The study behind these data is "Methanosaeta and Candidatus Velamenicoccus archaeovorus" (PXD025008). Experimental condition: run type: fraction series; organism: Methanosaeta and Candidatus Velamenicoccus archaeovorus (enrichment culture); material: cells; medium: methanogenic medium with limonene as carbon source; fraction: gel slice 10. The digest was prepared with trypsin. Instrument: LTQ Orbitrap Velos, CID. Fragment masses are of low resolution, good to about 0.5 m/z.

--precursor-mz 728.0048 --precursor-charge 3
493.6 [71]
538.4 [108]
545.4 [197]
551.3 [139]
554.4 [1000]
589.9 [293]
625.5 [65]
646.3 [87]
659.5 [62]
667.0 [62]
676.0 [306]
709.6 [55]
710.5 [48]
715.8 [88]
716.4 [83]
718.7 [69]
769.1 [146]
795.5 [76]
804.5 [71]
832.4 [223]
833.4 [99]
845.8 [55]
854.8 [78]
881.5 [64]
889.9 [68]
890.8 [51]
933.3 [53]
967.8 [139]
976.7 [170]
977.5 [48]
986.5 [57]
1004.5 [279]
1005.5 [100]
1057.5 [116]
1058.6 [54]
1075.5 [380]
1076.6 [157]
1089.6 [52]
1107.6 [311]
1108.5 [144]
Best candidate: VMGWTAWTAAPEDSQFQTR
Confidence: very high, 99%
Molecular formula: C97H140N26O30S
Theoretical neutral mass: 2180.9949 Da
Precursor error: -1.1 ppm
What each peak is: 538.4: b10^2, 545.4: y9-H2O^2, 551.3: y4, 554.4: y9^2, 589.9: y10^2, 625.5: y11^2, 646.3: b6, 667.0: y12-H2O^2, 676.0: y12^2, 769.1: y13^2, 795.5: y14-H2O^2, 804.5: y14^2, 832.4: b7, 833.4: b7 13C, 854.8: y15^2, 881.5: y7, 889.9: b16^2, 976.7: y17^2, 986.5: b9-H2O, 1004.5: b9, 1005.5: b9 13C, 1057.5: b10-H2O, 1058.6: b10-H2O 13C, 1075.5: b10, 1076.6: b10 13C, 1089.6: y9-H2O, 1107.6: y9, 1108.5: y9 13C